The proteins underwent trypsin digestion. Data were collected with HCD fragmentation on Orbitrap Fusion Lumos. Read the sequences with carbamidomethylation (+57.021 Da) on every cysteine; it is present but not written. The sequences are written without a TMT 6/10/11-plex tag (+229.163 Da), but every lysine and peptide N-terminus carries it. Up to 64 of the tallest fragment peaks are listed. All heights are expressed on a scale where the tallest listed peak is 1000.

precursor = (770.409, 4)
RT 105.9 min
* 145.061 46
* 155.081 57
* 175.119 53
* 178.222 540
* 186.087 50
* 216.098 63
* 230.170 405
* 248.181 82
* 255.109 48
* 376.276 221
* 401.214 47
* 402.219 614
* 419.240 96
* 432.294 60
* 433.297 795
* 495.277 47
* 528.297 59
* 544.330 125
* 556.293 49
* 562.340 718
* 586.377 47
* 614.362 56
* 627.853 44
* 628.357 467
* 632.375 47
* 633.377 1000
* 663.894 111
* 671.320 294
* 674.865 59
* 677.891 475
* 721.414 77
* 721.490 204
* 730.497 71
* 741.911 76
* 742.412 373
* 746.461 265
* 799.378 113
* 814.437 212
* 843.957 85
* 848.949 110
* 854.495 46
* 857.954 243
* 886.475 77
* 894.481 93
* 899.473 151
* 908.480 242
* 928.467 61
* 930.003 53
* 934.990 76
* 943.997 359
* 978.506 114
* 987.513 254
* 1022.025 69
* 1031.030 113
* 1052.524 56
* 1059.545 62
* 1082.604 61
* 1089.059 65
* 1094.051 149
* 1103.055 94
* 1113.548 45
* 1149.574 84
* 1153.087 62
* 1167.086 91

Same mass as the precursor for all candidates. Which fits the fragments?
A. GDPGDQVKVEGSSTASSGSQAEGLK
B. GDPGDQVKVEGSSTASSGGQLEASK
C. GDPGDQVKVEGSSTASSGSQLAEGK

C; GDPGDQVKVEGSSTASSGSQLAEGK. Matched b and y ions per candidate: 18 for A, 15 for B and 21 for C.

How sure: 99%
Interpreted peaks:
376.276 → y1
433.297 → y2
562.340 → y3
633.377 → y4
746.461 → y5
402.219 → b2
556.293 → b4
671.320 → b5
799.378 → b6
628.357 → b8 2+
677.891 → b9 2+
742.412 → b10 2+
814.437 → b12 2+
857.954 → b13 2+
908.480 → b14 2+
943.997 → b15 2+
987.513 → b16 2+
1031.030 → b17 2+
1059.545 → b18 2+
1103.055 → b19 2+
1167.086 → b20 2+
544.330 → y3-H2O
848.949 → b13-H2O 2+
899.473 → b14-H2O 2+
934.990 → b15-H2O 2+
978.506 → b16-H2O 2+
1022.025 → b17-H2O 2+
1094.051 → b19-H2O 2+
528.297 → a4
145.061 → internal GS
155.081 → internal PG
216.098 → internal SQ
586.377 → internal KVE
854.495 → internal PGDQVK
230.170 → tag ion